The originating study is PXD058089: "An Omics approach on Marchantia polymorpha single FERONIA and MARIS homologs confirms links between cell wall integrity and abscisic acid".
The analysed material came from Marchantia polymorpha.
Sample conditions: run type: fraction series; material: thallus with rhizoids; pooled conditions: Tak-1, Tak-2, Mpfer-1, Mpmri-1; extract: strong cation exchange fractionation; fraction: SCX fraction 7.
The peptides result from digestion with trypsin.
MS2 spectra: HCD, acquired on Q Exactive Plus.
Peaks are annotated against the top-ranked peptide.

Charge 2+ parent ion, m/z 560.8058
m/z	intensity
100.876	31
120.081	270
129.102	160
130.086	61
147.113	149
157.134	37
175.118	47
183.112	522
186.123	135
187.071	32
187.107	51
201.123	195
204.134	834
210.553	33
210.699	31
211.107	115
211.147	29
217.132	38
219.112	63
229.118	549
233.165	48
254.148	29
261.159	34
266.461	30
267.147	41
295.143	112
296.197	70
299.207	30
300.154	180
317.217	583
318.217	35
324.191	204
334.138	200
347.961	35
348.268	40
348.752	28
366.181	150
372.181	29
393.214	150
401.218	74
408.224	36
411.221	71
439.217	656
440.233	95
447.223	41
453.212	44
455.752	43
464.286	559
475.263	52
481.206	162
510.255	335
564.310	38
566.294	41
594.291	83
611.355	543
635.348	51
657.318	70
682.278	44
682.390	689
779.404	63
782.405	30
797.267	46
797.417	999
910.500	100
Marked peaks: 797.42 -> y7, 204.13 -> y2, 682.39 -> y6, 439.22 -> b4, 317.22 -> y3, 464.29 -> y4, 229.12 -> LD internal, 611.36 -> y5, 183.11 -> a2, 510.26 -> b5, 120.08 -> Imm-F, 324.19 -> b3, 334.14 -> DAF internal, 201.12 -> LD-CO internal, 300.15 -> LDA internal, 481.21 -> DAFF internal, 129.10 -> y1-H2O, 366.18 -> AFF internal, 147.11 -> y1, 186.12 -> y2-H2O, 211.11 -> b2, 295.14 -> FF internal, 910.50 -> y8, 411.22 -> a4, 296.20 -> a3, 657.32 -> b6, 219.11 -> AF internal, 779.40 -> y7-H2O, 130.09 -> y1-NH3, 187.11 -> y2-NH3, 233.17 -> FL-CO internal, 455.75 -> y8++, 267.15 -> FF-CO internal, 447.22 -> LDAF internal, 408.22 -> FFL internal, 261.16 -> FL internal, 187.07 -> DA internal, 299.21 -> y3-H2O
Interpretation: (pyro)-QVLDAFFLGK
Conf.: 99%
Modifications: cyclisation to pyroglutamate on the N-terminus
Elemental formula: C55H81N11O14
Precursor mass error: +0.5 ppm
Explained intensity: 88%
Bonds covered: 8 of 9
Protein's organism: Marchantia polymorpha
Residues the ladder does not order: Q1-V2